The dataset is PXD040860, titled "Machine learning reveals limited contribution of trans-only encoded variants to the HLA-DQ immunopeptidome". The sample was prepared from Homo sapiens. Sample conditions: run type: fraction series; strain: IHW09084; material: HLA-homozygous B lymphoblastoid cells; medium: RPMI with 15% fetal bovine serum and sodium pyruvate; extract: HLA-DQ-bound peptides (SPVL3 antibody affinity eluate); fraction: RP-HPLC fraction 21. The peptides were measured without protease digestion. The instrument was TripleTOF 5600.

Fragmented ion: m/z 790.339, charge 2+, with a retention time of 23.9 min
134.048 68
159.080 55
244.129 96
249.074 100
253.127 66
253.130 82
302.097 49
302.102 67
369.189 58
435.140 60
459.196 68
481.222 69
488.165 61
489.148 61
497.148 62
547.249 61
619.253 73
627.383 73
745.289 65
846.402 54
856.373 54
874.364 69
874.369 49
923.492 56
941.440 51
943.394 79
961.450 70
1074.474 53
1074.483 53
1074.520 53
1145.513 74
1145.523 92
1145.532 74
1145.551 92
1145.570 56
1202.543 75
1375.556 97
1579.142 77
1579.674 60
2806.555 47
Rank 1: KDELSDWSLAGEDD (0.90)
PTMs: none
Calculated monoisotopic mass: 1578.6686 Da
Bond coverage: 6 of 13
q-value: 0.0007
From protein: RNA-binding protein FXR1 (FXR1, P51114)
Position in protein: 416-429
Species: Homo sapiens
Assigned peaks:
134.048  y1+
244.129  b2+
249.074  y2+
302.102  internal GED
435.140  y4+
481.222  b8++
488.165  y5-H2O+
874.364  y8-H2O+
1074.520  b9+
1145.551  b10+